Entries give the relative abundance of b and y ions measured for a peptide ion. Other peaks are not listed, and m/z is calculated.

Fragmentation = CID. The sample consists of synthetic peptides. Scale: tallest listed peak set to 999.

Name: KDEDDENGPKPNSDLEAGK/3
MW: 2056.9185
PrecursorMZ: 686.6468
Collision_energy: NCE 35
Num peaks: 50
204.134 17 y2
244.129 13 b2
259.153 3 y5^2
275.171 71 y3
302.116 2 b5^2
316.666 2 y6^2
360.182 8 y7^2
366.638 1 b6^2
373.172 13 b3
404.214 18 y4
417.204 3 y8^2
452.170 19 b8^2
465.730 39 y9^2
488.199 53 b4
500.696 4 b9^2
517.298 121 y5
564.744 10 b10^2
578.304 31 y11^2
603.226 55 b5
606.815 45 y12^2
613.270 9 b11^2
632.325 18 y6
663.836 254 y13^2
670.292 69 b12^2
719.357 65 y7
728.357 195 y14^2
732.268 41 b6
771.321 161 b14^2
785.871 174 y15^2
827.863 37 b15^2
833.400 16 y8
843.384 138 y16^2
846.311 25 b7
892.384 142 b16^2
903.333 35 b8
907.906 268 y17^2
927.903 66 b17^2
930.453 226 y9
956.414 149 b18^2
965.419 999 y18^2
1000.385 14 b9
1058.548 6 y10
1128.480 24 b10
1155.600 6 y11
1212.622 6 y12
1225.533 3 b11
1326.665 1 y13
1339.576 1 b12
1541.635 2 b14
1783.762 3 b16

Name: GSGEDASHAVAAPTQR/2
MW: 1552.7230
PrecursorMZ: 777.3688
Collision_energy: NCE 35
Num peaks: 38
303.178 15 y2
331.125 9 b4
371.144 7 b8^2
404.225 16 y3
407.233 1 y8^2
446.152 13 b5
456.196 1 b10^2
475.762 56 y9^2
501.278 885 y4
517.189 17 b6
519.278 26 y10^2
527.233 1 b12^2
554.797 124 y11^2
572.315 641 y5
604.221 33 b7
612.310 143 y12^2
626.284 15 b14^2
643.352 999 y6
676.831 35 y13^2
690.313 2 b15^2
705.342 190 y14^2
741.280 279 b8
742.421 749 y7
748.858 21 y15^2
812.317 453 b9
813.458 784 y8
911.385 670 b10
950.517 404 y9
982.422 454 b11
1037.549 257 y10
1053.460 751 b12
1108.586 90 y11
1150.512 10 b13
1223.613 43 y12
1251.560 10 b14
1352.655 2 y13
1379.619 41 b15
1409.677 2 y14

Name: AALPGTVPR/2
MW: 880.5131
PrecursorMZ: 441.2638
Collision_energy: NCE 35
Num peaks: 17
143.081 18 b2
175.119 5 y1
256.166 273 b3
272.172 34 y2
313.685 999 y6^2
353.218 18 b4
370.227 356 y7^2
371.240 25 y3
410.240 13 b5
472.288 12 y4
511.287 18 b6
529.309 24 y5
610.356 28 b7
626.362 801 y6
707.409 3 b8
739.446 23 y7
810.483 1 y8

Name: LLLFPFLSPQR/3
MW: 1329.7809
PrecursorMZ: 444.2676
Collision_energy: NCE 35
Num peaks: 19
152.092 4 y2^2
175.119 81 y1
200.619 79 y3^2
227.175 677 b2
244.135 37 y4^2
303.178 27 y2
340.259 94 b3
374.211 87 y6^2
400.230 294 y3
487.262 320 y4
487.328 320 b4
496.272 143 y8^2
552.814 999 y9^2
584.381 19 b5
600.346 47 y5
609.356 37 y10^2
731.449 25 b6
844.468 19 y7
844.533 19 b7

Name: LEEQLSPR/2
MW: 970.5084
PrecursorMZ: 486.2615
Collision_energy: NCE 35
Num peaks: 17
175.119 30 y1
236.648 1 y4^2
243.134 432 b2
272.172 379 y2
300.677 4 y5^2
359.204 839 y3
365.198 93 y6^2
372.177 112 b3
429.719 23 y7^2
472.288 282 y4
500.235 112 b4
600.346 244 y5
613.319 392 b5
700.351 158 b6
729.389 999 y6
797.404 13 b7
858.432 66 y7

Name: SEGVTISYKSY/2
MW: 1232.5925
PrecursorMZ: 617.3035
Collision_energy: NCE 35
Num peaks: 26
182.081 53 y1
217.082 157 b2
269.113 270 y2
274.103 193 b3
324.155 1 y5^2
373.172 263 b4
380.697 9 y6^2
397.208 167 y3
431.221 9 y7^2
474.219 108 b5
483.251 11 b9^2
509.266 41 y9^2
526.767 164 b10^2
560.271 253 y4
573.787 13 y10^2
587.304 202 b6
647.304 806 y5
674.336 61 b7
760.388 321 y6
837.399 78 b8
861.435 999 y7
960.504 31 y8
965.494 346 b9
1017.525 317 y9
1052.526 213 b10
1146.568 1 y10

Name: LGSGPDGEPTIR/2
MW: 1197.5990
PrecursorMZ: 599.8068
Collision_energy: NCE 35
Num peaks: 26
171.113 5 b2
175.119 17 y1
258.145 30 b3
288.203 15 y2
315.166 59 b4
389.251 19 y3
394.201 12 y7^2
412.219 5 b5
442.727 466 y8^2
471.238 274 y9^2
486.303 999 y4
514.754 575 y10^2
527.246 185 b6
543.265 292 y11^2
584.267 15 b7
615.346 112 y5
672.367 560 y6
713.310 162 b8
787.394 95 y7
810.363 7 b9
884.447 557 y8
911.411 10 b10
941.469 180 y9
1024.495 61 b11
1028.501 45 y10
1085.522 34 y11

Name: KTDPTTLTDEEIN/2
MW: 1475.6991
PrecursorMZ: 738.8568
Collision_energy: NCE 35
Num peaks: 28
230.150 5 b2
246.145 55 y2
322.666 1 b6^2
345.177 78 b3
375.187 21 y3
379.208 2 b7^2
442.230 6 b4
487.245 83 b9^2
504.230 23 y4
543.277 103 b5
551.767 23 b10^2
616.288 303 b11^2
619.257 74 y5
644.325 222 b6
672.830 999 b12^2
720.305 333 y6
757.409 589 b7
833.389 184 y7
858.457 250 b8
934.436 92 y8
973.484 85 b9
1035.484 5 y9
1102.526 103 b10
1132.537 131 y10
1231.569 470 b11
1247.564 22 y11
1344.653 359 b12
1348.611 2 y12

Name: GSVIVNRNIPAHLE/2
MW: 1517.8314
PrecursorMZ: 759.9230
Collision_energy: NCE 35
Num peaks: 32
244.129 22 b3
261.145 21 y2
357.213 54 b4
397.214 24 y7^2
398.203 107 y3
456.282 30 b5
469.241 39 y4
475.264 13 y8^2
477.280 12 b9^2
532.286 69 y9^2
561.325 44 b11^2
566.293 575 y5
570.325 48 b6
581.820 40 y10^2
629.854 694 b12^2
638.362 89 y11^2
679.377 78 y6
686.396 859 b13^2
726.426 89 b7
731.412 201 y13^2
793.420 41 y7
840.469 82 b8
949.521 33 y8
953.553 999 b9
1050.605 44 b10
1063.564 88 y9
1121.643 227 b11
1162.633 69 y10
1258.702 56 b12
1275.717 18 y11
1371.786 68 b13
1374.785 1 y12